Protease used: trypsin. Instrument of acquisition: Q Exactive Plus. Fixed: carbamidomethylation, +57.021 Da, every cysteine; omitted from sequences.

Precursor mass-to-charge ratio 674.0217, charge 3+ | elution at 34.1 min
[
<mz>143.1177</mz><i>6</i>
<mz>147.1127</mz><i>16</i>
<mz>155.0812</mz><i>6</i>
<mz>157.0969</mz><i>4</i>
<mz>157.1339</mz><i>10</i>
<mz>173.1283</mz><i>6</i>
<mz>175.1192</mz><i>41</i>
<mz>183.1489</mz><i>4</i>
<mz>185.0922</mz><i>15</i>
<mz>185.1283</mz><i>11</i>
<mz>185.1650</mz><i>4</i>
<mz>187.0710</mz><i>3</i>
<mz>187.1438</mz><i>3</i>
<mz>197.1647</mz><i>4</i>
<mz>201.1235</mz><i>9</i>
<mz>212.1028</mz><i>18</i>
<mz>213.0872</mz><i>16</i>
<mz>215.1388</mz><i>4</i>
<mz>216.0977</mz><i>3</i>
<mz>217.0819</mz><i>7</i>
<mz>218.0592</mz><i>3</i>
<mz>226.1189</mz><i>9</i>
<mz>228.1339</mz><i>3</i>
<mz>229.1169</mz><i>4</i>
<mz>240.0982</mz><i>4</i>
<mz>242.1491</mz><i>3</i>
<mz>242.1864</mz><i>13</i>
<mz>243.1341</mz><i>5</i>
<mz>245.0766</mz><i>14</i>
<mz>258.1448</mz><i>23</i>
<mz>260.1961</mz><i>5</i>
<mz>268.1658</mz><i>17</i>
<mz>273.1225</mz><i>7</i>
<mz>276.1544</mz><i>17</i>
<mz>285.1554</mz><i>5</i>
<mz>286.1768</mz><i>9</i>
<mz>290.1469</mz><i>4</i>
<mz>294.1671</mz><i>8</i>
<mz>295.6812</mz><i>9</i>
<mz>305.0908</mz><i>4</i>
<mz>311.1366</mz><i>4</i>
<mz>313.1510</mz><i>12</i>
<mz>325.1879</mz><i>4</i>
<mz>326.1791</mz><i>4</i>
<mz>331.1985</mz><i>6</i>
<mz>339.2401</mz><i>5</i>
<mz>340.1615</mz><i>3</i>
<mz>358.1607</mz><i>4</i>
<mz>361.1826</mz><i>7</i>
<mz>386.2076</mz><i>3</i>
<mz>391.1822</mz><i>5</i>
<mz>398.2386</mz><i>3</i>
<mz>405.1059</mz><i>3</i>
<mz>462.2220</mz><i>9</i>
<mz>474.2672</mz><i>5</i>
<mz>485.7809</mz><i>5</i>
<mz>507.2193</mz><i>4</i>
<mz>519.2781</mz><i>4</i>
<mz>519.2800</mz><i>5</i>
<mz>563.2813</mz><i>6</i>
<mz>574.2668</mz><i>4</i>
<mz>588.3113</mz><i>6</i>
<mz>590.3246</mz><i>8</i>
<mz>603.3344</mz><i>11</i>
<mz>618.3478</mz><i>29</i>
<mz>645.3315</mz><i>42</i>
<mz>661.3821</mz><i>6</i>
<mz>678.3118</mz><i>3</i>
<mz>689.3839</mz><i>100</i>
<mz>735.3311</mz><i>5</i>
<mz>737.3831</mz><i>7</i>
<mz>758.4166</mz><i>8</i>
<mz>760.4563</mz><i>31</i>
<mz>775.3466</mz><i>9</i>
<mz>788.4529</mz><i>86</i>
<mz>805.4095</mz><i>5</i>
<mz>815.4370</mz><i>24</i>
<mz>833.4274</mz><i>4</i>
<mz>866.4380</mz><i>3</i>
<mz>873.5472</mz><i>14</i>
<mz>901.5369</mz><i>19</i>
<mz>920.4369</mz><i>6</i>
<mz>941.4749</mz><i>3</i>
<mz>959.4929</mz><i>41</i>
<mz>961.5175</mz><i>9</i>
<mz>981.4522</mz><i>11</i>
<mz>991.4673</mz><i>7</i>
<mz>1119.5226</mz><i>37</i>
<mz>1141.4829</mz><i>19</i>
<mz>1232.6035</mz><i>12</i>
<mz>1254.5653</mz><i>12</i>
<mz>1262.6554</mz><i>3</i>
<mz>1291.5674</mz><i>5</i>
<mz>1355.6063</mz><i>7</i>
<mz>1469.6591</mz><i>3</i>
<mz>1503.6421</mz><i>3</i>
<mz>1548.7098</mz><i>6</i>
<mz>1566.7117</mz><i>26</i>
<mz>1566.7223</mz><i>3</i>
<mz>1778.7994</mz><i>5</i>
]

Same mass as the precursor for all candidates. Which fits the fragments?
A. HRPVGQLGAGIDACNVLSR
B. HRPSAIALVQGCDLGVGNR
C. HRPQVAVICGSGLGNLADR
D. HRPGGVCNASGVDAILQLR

Answer: C, HRPQVAVICGSGLGNLADR. Matches (b and y ions) = 6 for A, 4 for B, 17 for C and 3 for D.

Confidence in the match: 0.99
Interpreted peaks:
  175.1192 y1
  290.1469 y2
  361.1826 y3
  474.2672 y4
  588.3113 y5
  645.3315 y6
  758.4166 y7
  815.4370 y8
  959.4929 y10
  1119.5226 y11
  1232.6035 y12
  294.1671 b2
  519.2781 b4
  618.3478 b5
  689.3839 b6
  788.4529 b7
  901.5369 b8
  273.1225 y2-NH3
  941.4749 y10-H2O
  276.1544 b2-H2O
  760.4563 a7
  873.5472 a8
  157.1339 int LA-CO
  185.1283 int LA
  187.0710 int AD
  218.0592 int CG
  226.1189 int PQ
  228.1339 int QV
  258.1448 int SGL
  285.1554 int LGN
  305.0908 int CGS
  325.1879 int PQV
  398.2386 int QVAV
Another precursor seems to contribute: DELADEIANSSGK [z=2] - y1 147.1127, b2 245.0766, b3 358.1607, y6 563.2813, y8 805.4095, y9 920.4369, y10 991.4673